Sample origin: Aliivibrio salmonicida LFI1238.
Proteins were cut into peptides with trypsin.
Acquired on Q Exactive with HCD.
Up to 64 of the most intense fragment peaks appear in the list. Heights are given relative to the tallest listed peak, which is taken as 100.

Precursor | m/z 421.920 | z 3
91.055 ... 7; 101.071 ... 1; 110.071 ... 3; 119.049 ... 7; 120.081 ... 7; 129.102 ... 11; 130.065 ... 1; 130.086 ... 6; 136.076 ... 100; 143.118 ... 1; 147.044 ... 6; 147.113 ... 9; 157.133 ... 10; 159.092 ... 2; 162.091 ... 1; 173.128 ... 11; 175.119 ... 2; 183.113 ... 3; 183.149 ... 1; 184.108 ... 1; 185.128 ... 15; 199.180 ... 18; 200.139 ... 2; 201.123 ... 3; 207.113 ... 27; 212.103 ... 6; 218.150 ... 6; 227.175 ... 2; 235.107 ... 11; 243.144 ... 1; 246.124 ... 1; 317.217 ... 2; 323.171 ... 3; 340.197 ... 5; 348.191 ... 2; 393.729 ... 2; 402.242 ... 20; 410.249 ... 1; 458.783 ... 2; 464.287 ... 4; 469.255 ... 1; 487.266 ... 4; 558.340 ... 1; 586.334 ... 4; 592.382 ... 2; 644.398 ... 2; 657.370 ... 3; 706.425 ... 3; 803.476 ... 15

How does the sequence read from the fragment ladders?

Precursor neutral mass is 1262.738 Da (m/z 421.920, charge state 3+).

Here is the y series, read from the C-terminus and starting from water plus a proton (19.018):
y1 147.113: +128.095 = K
y2 218.150: +71.037 = A
y3 317.217: +99.067 = V
y4 464.287: +147.070 = F
y5 592.382: +128.095 = K
y6 706.425: +114.043 = N
y7 803.476: +97.051 = P
From the last y ion to the intact peptide (MH+): 460.27 = a gap, left open

From a start of one proton (1.007), the b ions read from the N-terminal end:
b2 235.107: +234.100 = possibly A + Y, or F + S, or H + P
b3 348.191: +113.084 = L/I

Between the cleavages of b 348.191 and y 803.476, by the precursor mass: 113.09 = L/I

These steps get as far as <234.100>LLPNKFVAK, leaving the gaps open. Any L could be I.

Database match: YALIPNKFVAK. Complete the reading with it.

234.100: YA, 234.100 by calculation
Peptide mass: 1262.739 Da (calculated).

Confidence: 0.99
Annotated peaks:
- 147.113: y(1)
- 218.150: y(2)
- 317.217: y(3)
- 464.287: y(4)
- 592.382: y(5)
- 706.425: y(6)
- 803.476: y(7)
- 402.242: y(7)²⁺
- 458.783: y(8)²⁺
- 235.107: b(2)
- 348.191: b(3)
- 129.102: y(1)-H2O
- 130.086: y(1)-NH3
- 200.139: y(2)-H2O
- 201.123: y(2)-NH3
- 393.729: y(7)-NH3²⁺
- 207.113: a(2)
- 157.133: internal AL-CO
- 184.108: internal PN-CO
- 185.128: internal AL
- 199.180: internal LI-CO
- 212.103: internal PN
- 227.175: internal LI
- 243.144: internal NK
- 340.197: internal PNK
- 487.266: internal PNKF
- 586.334: internal PNKFV
- 657.370: internal PNKFVA
- 120.081: Imm-F
- 136.076: Imm-Y